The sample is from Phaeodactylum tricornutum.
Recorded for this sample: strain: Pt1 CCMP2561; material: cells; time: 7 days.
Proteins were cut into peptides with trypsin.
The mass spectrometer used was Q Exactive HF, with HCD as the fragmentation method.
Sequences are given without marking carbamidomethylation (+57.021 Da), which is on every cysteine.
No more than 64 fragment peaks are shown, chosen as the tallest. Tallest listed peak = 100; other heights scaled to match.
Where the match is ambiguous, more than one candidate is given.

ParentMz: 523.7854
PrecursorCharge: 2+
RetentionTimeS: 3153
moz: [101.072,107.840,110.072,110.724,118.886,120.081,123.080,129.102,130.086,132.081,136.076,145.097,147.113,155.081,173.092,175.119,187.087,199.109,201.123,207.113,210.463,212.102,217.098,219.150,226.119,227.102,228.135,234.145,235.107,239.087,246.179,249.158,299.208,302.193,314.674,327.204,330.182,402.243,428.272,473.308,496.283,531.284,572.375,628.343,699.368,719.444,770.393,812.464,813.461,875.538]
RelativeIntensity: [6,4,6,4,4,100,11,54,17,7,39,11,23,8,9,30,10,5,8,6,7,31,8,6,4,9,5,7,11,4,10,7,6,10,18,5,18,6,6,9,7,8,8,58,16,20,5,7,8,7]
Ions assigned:
y1: 175.119
y3: 402.243
y4: 531.284
y5: 628.343
y5++: 314.674
y6: 699.368
y7: 812.464
b2: 235.107
b2-H2O: 217.098
b3-H2O: 330.182
a2: 207.113
internal PE-CO: 199.109
internal SL: 201.123
internal PE: 227.102
internal IN: 228.135
F immonium: 120.081
Possible identities: {"FSLAPEINR": "99%"}
PTMs: none
Calculated monoisotopic mass: 1045.5556 Da
Matched intensity: 45%
Bonds covered: 6 of 8
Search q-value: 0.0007
Taxon: Phaeodactylum tricornutum
Order not shown by the fragments: F1-S2, I7-N8
Probable co-eluting peptide: ATGVFVGGIVK/2 at m/z 524.31, with y1 147.113, b2 173.092, y2 246.179, y5 473.308, y6 572.375, y7 719.444, y9 875.538